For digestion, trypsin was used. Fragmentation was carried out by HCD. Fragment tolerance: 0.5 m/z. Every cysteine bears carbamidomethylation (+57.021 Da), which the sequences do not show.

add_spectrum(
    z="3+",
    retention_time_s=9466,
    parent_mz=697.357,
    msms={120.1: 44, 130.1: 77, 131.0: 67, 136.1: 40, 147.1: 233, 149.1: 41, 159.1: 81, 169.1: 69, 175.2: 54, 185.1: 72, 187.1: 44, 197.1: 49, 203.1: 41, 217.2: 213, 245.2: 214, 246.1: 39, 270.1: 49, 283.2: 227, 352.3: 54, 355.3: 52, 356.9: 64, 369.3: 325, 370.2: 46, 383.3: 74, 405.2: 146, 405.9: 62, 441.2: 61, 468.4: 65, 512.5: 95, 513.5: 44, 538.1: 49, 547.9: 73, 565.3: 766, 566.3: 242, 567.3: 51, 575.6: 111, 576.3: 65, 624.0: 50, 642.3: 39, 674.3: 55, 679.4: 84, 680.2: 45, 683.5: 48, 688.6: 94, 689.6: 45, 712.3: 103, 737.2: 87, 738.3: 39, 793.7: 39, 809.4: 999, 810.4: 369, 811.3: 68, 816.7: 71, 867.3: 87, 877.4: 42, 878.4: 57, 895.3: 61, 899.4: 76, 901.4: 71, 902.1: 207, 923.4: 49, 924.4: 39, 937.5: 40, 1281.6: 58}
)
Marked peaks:
y(1) 175.2
y(3) 369.3
y(3)²⁺ 185.1
y(4) 468.4
y(5) 565.3
y(5)²⁺ 283.2
y(6) 712.3
y(7) 809.4
y(7)²⁺ 405.2
b(4) 383.3
b(7) 737.2
b(8) 923.4
b(9)²⁺ 512.5
b(12) 1281.6
y(11)-H2O²⁺ or b(11)-H2O²⁺ 575.6
Imm-F 120.1
Imm-W 159.1
y(3) iso1 370.2
y(5) iso1 566.3
b(7) iso1 738.3
y(7) iso1 810.4
Likeliest peptide: LPGDPPCWTSGLPFPVPPR (prob. 99%)
PTMs: only the fixed ones
Molecular formula: C98H144N24O25S
Bonds covered: 10 of 18
Order not fixed by the main ion series: L1-D4, P5-C7, S10-L12